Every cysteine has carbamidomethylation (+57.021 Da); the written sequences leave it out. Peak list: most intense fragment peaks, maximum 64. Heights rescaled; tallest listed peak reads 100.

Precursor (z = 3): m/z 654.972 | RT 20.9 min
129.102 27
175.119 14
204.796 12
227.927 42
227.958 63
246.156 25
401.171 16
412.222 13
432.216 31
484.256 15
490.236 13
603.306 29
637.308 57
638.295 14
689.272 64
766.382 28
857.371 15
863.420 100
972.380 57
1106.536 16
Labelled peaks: 175.12 -> y1 +R, 246.16 -> y2 +A, 603.31 -> y5 +IDE, 766.38 -> y6 +Y, 863.42 -> y7 +P, 432.22 -> y7^2, 1106.54 -> y9 +DK, 401.17 -> b3 +RED, 689.27 -> b5 +CQ, 857.37 -> b7 +PA, 972.38 -> b8 +D
Likeliest peptide: REDCQPADKPYIDEAR [99%]
Modified residues: only the fixed ones
Elemental formula: C81H127N25O30S
Intensity explained: 61%
Cleavages seen: 9 of 15
Protein: Carboxymethylenebutenolidase homolog (Cmbl, G5B709)
Taxon: Heterocephalus glaber
Precursor neutral mass: 1961.894 Da

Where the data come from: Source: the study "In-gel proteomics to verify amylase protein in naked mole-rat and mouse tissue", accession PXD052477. Species in the dataset: Mus musculus and Heterocephalus glaber. The study asks how naked mole-rat hearts handle glycogen under anoxia and whether amylase protein is present in naked mole-rat and mouse organs. Heart, liver and brain homogenates from both species were separated by SDS-PAGE, and bands in the expected amylase size ranges were excised and analysed by proteomics to verify amylase. Proteolysis: trypsin. The mass spectrometer used was Orbitrap Exploris 480, with HCD as the fragmentation method.